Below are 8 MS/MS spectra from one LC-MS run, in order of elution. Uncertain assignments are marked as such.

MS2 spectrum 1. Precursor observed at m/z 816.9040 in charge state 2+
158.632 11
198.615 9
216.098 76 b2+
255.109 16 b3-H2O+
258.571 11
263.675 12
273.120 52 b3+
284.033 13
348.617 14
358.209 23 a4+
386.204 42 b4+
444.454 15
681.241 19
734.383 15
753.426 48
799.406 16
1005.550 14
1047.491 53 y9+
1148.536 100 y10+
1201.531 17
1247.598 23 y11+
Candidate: NTGLVTGSIYNN[+0.9840]NHK (prob. 40%); or NTGLVTGSIYN[+0.9840]NNHK (prob. 30%); or NTGLVTGSIYNNN[+0.9840]HK (prob. 10%)
The peaks do not settle the modification site.
Protein's organism: Flavobacterium johnsoniae

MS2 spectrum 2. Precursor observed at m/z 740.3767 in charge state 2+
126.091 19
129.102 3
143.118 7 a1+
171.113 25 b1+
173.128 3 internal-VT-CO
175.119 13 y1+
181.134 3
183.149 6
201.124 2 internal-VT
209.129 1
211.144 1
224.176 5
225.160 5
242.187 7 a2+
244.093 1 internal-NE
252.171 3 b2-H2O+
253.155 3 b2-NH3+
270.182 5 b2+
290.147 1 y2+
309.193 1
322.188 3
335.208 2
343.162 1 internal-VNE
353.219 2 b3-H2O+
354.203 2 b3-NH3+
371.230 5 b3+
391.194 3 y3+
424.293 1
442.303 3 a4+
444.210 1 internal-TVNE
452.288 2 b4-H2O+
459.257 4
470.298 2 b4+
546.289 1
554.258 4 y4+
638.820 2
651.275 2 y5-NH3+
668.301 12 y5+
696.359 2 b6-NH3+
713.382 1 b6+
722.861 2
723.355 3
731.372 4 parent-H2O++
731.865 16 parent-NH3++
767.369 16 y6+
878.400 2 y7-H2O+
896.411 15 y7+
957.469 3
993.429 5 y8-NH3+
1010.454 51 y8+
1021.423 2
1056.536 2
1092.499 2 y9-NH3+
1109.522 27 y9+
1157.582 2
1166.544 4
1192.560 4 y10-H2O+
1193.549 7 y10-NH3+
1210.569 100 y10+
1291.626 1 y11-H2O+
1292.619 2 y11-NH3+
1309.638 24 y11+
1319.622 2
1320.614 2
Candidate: [+42.0106]-KVTVNEVNYTDR (prob. 90%)
Mass error: +1.6 ppm; Cleavages seen: 11 of 11; Protein's organism: Flavobacterium johnsoniae

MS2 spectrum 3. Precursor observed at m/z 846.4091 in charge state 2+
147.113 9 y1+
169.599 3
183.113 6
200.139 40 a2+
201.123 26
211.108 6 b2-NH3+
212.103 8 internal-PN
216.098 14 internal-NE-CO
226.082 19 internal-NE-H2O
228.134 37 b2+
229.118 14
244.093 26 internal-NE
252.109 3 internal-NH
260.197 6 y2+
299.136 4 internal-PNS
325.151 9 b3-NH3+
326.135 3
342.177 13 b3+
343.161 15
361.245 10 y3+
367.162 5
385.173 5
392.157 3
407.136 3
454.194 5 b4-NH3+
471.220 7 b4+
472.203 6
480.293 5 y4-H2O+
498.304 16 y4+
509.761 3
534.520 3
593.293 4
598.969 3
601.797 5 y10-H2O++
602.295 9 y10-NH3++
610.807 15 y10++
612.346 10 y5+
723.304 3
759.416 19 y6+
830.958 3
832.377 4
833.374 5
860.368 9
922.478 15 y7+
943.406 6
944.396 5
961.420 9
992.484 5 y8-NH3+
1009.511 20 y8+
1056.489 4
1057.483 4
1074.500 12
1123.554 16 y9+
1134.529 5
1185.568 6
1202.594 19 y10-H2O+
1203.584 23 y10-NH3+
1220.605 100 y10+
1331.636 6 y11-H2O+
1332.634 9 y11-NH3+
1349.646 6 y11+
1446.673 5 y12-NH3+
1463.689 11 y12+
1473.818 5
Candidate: NLNEPNSYFNHTLK via the M+1 peak (prob. 75%); or N[+0.9840]LNEPNSYFNHTLK (prob. 10%)
The 1 Da shift has two readings: isotope or deamidation.
Protein's organism: Flavobacterium johnsoniae

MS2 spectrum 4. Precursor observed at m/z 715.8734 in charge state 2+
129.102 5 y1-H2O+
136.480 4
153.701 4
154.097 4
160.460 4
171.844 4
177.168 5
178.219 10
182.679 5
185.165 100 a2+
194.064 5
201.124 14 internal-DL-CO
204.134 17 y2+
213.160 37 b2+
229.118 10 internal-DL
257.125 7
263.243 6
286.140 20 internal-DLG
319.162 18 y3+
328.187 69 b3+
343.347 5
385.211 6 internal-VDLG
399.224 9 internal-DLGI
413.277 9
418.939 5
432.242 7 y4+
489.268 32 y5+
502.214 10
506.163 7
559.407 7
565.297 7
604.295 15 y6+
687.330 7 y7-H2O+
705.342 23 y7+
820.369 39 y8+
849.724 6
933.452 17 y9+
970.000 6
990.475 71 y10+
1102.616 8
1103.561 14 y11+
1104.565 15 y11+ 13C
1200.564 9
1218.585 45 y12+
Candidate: LVDLGIDTDGLN[+0.9840]GK (prob. 99%)
Mass error: +1.5 ppm; Cleavages seen: 11 of 13; Protein's organism: Flavobacterium johnsoniae

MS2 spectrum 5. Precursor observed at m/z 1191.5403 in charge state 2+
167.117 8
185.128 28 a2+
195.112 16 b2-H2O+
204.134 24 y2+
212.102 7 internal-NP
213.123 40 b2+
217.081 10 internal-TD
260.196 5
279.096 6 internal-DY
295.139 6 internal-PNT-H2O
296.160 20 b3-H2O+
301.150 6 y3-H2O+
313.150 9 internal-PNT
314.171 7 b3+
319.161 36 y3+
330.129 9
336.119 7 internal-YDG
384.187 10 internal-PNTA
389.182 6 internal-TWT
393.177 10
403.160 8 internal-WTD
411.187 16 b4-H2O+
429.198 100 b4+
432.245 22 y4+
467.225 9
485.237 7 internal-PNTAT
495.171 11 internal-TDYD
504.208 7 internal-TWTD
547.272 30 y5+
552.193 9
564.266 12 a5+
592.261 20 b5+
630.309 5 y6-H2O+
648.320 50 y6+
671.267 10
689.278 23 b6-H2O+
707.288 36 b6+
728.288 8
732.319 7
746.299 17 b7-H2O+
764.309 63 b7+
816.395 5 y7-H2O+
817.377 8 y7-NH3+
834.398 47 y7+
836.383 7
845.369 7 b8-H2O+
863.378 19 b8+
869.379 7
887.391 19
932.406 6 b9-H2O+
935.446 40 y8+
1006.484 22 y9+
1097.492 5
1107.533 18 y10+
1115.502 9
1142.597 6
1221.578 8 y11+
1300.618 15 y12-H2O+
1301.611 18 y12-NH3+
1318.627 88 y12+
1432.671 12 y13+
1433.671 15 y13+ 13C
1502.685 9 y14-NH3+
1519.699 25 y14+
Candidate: [+26.0157]-VSTDYDGVSNPNTATWTDIDGK (prob. 90%)
Mass error: +0.1 ppm; Cleavages seen: 19 of 21; Protein's organism: Flavobacterium johnsoniae

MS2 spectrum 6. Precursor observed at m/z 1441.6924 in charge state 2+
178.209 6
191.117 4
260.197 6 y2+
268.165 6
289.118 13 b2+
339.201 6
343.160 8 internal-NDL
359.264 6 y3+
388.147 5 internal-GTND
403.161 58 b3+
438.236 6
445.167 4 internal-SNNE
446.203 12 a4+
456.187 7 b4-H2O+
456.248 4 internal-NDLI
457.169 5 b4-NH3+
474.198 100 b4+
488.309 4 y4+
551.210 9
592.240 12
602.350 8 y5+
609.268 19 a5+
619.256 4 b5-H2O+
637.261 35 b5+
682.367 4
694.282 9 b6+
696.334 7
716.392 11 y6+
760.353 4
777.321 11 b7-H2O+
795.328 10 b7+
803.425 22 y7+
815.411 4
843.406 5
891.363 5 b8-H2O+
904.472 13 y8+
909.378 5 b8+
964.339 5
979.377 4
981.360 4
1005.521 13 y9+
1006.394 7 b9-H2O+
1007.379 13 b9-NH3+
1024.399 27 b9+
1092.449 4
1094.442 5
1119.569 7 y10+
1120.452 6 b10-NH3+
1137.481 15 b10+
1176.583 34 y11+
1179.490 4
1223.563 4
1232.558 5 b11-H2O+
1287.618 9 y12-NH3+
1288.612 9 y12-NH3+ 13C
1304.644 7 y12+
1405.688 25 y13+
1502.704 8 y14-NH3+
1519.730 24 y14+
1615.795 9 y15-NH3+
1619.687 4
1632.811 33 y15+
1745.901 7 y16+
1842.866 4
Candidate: [+26.0157]-FDNAYGTNDLILNTQGNTTSNNEVLK (prob. 90%)
Mass error: -1.0 ppm; Cleavages seen: 23 of 25; Protein's organism: Flavobacterium johnsoniae

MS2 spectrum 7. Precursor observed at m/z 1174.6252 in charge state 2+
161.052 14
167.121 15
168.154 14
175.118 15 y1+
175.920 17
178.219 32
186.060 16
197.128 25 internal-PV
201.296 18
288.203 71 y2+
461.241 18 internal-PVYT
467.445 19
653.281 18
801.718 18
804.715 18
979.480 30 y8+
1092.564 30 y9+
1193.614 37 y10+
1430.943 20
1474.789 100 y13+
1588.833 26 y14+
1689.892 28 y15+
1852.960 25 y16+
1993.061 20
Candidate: IVSPVYTNPIATISSSW[+15.9949]LDIR (prob. 35%)

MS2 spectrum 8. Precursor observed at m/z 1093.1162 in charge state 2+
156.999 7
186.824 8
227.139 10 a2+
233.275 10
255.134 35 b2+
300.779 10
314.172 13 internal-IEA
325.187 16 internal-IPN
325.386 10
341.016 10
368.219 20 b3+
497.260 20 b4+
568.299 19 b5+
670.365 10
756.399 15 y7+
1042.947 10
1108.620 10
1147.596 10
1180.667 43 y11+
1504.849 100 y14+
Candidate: [+26.0157]-DLIEAIPNLPITLPANELGR (prob. 40%)

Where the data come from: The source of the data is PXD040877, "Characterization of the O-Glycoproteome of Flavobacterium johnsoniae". The sample was taken from Flavobacterium johnsoniae UW101. enzyme=trypsin. The experiment used Orbitrap Fusion Lumos as its mass spectrometer.